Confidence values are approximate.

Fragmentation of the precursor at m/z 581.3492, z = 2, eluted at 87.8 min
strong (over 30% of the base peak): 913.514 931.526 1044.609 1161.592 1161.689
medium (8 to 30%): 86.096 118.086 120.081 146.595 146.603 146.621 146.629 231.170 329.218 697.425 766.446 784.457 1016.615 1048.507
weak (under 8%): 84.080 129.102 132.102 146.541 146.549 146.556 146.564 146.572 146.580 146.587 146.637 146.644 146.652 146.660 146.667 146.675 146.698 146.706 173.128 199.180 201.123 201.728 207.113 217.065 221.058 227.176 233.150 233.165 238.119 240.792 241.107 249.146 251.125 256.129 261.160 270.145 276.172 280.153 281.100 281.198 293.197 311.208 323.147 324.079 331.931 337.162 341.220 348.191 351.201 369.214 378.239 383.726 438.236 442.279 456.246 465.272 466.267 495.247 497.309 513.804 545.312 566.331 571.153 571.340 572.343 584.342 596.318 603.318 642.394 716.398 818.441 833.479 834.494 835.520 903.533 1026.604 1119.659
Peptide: KSLPASLSFLV
Estimated confidence: 99%
Monoisotopic mass: 1160.6805 Da | Error: +2.9 ppm | Protein match: Protein scribble homolog (SCRIB, Q14160) | Protein's organism: Homo sapiens | Residues whose order the peaks leave open: K1-L3, P4-A5
Peak assignments: 118.09 is y1 +V | 231.17 is y2 +L | 378.24 is y3 +F | 465.27 is y4 +S | 833.48 is y8 | 329.22 is b3 +KSL | 497.31 is b5 +PA | 584.34 is b6 +S | 697.43 is b7 +L | 784.46 is b8 +S | 931.53 is b9 +F | 466.27 is b9(2+) | 1044.61 is b10 +L | 311.21 is b3-H2O | 566.33 is b6-H2O | 766.45 is b8-H2O | 383.73 is b8-H2O(2+) | 913.51 is b9-H2O | 1026.60 is b10-H2O | 513.80 is b10-H2O(2+) | 903.53 is a9 | 1016.62 is a10 | 572.34 is p-H2O(2+) | 1161.69 is p | 173.13 is int SL-CO | 201.12 is int SL | 233.17 is int FL-CO | 238.12 is int PAS-H2O | 256.13 is int PAS | 261.16 is int FL | 348.19 is int LSF | 369.21 is int SLPA | 456.25 is int PASLS | 603.32 is int PASLSF | 84.08 is immonium K-NH3 | 86.10 is immonium L/I | 120.08 is immonium F

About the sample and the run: The sample originates from Homo sapiens. The study characterises the HLA class I immunopeptidome of an Ewing sarcoma cell line expressing HLA-A*02:01 to find presented epitopes of the tumour-associated antigen LOXHD1. Cells were analysed before and after interferon gamma exposure, and the eluted peptides were fractionated into pools before LC-MS. Recorded for this sample: run type: fraction series; strain: SK-N-MC expressing HLA-A*02:01; material: cells; health: Ewing sarcoma; treatment: untreated; extract: HLA class I peptides (bb7.2 immunoprecipitation); fraction: 7. These peptides were analyzed without prior protease digestion. Which instrument? Orbitrap Fusion.